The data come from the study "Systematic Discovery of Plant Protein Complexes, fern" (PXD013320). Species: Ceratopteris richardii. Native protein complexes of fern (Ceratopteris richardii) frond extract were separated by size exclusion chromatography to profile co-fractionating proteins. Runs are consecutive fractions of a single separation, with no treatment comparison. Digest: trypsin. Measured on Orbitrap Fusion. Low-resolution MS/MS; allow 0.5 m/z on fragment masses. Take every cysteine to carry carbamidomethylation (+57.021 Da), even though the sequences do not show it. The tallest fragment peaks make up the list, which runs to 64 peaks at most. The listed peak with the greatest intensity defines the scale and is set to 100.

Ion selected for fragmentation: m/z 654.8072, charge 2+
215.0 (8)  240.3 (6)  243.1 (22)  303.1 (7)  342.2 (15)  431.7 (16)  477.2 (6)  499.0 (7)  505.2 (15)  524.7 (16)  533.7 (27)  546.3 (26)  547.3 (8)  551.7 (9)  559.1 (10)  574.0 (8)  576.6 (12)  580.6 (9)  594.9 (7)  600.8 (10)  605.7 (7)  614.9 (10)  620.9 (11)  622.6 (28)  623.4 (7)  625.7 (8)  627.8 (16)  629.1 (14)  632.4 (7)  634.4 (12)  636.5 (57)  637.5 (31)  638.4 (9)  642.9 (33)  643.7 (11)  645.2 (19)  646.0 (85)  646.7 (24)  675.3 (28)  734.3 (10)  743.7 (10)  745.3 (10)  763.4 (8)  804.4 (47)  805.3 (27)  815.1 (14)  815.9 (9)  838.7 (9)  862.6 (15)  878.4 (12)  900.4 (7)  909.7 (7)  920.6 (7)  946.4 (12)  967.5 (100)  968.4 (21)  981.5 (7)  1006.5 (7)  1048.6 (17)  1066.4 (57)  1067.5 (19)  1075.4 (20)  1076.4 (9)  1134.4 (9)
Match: LEVYEEDQGAR
Chance of being right: 0.99
Modified residues: none
Chemical formula: C55H85N15O22
Monoisotopic mass: 1307.5994 Da
Mass error: +0.4 ppm
Share of listed intensity explained: 50%
Backbone bonds with an ion: 8 of 10
Protein: Phosphoinositide phospholipase C (KP509_05G054300, A0A8T2UNS7)
Species: Ceratopteris richardii
Stretches of unproven order: L1-E2, G9-A10
Peak annotations:
mz,ion
243.1,b2
303.1,y3
342.2,b3
477.2,a4
505.2,b4
533.7,y9^2
546.3,y5
547.3,y5 13C
634.4,b5
646.0,parent-H2O^2
675.3,y6
745.3,b6-H2O
763.4,b6
804.4,y7
805.3,y7 13C
878.4,b7
967.5,y8
968.4,y8 13C
1006.5,b8
1066.4,y9
1067.5,y9 13C
1134.4,b10